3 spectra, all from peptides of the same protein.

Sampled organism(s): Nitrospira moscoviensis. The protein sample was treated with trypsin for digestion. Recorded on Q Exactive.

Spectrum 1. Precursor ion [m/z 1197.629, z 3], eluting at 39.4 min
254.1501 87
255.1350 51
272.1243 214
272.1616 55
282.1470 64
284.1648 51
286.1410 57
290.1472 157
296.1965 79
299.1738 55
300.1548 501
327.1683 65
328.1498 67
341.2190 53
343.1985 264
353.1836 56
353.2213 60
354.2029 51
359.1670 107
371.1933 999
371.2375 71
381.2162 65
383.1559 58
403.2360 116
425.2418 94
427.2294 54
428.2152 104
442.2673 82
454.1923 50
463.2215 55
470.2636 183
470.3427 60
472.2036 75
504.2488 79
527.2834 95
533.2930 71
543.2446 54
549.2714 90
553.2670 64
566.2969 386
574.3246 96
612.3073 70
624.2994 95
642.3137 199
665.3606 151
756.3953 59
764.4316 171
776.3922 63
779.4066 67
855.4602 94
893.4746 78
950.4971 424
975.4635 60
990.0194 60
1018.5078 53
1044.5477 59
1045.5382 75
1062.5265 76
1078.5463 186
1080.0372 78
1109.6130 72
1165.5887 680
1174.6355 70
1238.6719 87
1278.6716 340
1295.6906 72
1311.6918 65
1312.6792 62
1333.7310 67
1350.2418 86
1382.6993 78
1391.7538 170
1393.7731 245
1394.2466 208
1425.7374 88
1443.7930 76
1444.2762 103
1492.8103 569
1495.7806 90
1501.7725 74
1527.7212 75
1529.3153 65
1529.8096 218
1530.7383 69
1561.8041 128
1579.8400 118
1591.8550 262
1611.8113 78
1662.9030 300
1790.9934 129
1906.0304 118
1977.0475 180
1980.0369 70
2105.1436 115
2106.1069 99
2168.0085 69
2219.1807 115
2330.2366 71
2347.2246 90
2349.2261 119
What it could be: {"AVAEVGDVSGM[Oxidation]IVELQADKAVTLLSQGEVVYLDR": "secure"}
Fragment ions:
371.1933 b4
1165.5887 y10
1492.8103 y13
300.1548 internal-VAE
950.4971 y8
566.2969 y4
1278.6716 y11
1662.9030 y15
343.1985 a4
1591.8550 y14
272.1243 internal-VGD
642.3137 b7
1078.5463 y9
470.2636 b5
1977.0475 y18
764.4316 y6
1391.7538 y12
290.1472 y2
665.3606 y5
1790.9934 y16
1906.0304 y17
403.2360 y3
2105.1436 y19
428.2152 internal-LQAD
624.2994 b7-H2O
527.2834 b6
549.2714 y4-NH3
2347.2246 y21
1425.7374 y26 2+
254.1501 internal-AVT-H2O
442.2673 a5
893.4746 y7
1109.6130 y20 2+
2330.2366 y21-NH3
282.1470 internal-VAE-H2O
1312.6792 b26-NH3 2+
1044.5477 y19-NH3 2+
286.1410 internal-EVG
353.1836 b4-H2O
272.1616 internal-AVT

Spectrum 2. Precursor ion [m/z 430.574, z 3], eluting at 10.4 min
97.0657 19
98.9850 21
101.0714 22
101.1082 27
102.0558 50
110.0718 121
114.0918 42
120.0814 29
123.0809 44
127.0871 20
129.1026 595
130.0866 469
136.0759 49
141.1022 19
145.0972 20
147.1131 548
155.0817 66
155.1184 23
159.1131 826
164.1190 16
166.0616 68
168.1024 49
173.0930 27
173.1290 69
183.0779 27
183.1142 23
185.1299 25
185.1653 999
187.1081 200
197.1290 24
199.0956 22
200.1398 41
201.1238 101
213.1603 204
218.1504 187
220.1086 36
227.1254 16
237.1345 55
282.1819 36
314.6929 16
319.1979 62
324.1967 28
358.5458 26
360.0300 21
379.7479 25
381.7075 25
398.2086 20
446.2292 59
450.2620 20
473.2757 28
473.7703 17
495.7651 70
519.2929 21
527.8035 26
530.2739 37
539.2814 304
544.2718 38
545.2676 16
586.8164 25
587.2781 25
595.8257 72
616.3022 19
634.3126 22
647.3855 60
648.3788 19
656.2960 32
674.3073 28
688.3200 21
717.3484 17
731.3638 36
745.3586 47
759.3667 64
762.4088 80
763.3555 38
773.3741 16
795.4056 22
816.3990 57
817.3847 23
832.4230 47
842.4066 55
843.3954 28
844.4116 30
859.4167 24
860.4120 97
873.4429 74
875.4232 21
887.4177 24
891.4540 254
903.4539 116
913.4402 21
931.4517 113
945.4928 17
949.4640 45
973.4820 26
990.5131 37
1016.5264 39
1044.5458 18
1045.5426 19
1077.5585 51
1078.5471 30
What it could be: {"VLSVEDRTATAK": "secure"}
Fragment ions:
185.1653 a2
129.1026 y1-H2O
147.1131 y1
130.0866 y1-NH3
539.2814 y10 2+
891.4540 y8
213.1603 b2
187.1081 y4-NH3 2+
218.1504 y2
201.1238 y2-NH3
762.4088 y7
873.4429 y8-H2O
595.8257 y11 2+
495.7651 y9 2+
155.0817 internal-TA-H2O
319.1979 y3
647.3855 y6
446.2292 y8 2+
1077.5585 y10
102.0558 immonium E
200.1398 y2-H2O
530.2739 y10-H2O 2+
282.1819 b3-H2O
324.1967 y6 2+
473.2757 y5-H2O
101.1082 immonium K
173.0930 internal-TA
381.7075 y7 2+
586.8164 y11-H2O 2+
145.0972 internal-TA-CO

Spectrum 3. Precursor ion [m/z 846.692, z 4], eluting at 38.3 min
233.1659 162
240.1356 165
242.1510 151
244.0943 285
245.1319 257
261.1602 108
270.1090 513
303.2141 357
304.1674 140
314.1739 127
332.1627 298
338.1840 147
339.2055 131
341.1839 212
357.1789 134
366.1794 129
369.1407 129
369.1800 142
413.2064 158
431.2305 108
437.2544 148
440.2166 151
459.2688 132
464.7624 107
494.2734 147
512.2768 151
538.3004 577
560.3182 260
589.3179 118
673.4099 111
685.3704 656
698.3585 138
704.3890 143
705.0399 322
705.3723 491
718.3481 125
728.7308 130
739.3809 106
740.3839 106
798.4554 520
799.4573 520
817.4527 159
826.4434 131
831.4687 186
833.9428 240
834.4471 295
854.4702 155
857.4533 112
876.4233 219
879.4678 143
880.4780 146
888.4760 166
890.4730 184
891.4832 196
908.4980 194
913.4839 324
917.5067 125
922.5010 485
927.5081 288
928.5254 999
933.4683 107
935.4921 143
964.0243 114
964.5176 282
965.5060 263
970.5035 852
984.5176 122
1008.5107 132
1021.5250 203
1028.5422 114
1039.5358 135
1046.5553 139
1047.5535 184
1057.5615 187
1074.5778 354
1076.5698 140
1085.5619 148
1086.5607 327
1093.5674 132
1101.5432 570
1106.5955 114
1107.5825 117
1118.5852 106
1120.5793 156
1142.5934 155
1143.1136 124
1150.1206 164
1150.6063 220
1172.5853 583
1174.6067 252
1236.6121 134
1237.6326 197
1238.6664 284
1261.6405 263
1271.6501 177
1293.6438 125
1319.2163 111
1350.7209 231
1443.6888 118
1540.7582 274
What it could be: {"MILGRLDQFYLKLDHPGDVAMGDLFTVYR": "secure"}
Fragment ions:
970.5035 y8
685.3704 y5
1172.5853 y10
538.3004 y4
1101.5432 y9
799.4573 b7
798.4554 y6
270.1090 internal-PGD
705.3723 b18 3+ 13C
922.5010 b15 2+
1074.5778 b9
913.4839 y7
705.0399 b18 3+
927.5081 b8
1540.7582 y14
245.1319 b2
1350.7209 b11
1237.6326 b10
1057.5615 b9-NH3
1271.6501 y11
440.2166 internal-PGDVA
437.2544 y3
338.1840 y2
494.2734 internal-KLDH
369.1800 internal-PGDV
357.1789 internal-LDQ
1008.5107 y18-H2O 2+
366.1794 internal-LDH
1293.6438 b23 2+
1443.6888 y13
1106.5955 b19 2+

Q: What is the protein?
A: OmpA-like domain-containing protein (NITMOv2_0169, A0A0K2G6X2).

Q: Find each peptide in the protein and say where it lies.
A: MILGRLDQFYLKLDHPGDVAMGDLFTVYR (69-97), AVAEVGDVSGMIVELQADKAVTLLSQGEVVYLDR (161-194), VLSVEDRTATAK (225-236).

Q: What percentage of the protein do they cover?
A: 75 of 519 residues; coverage 14%.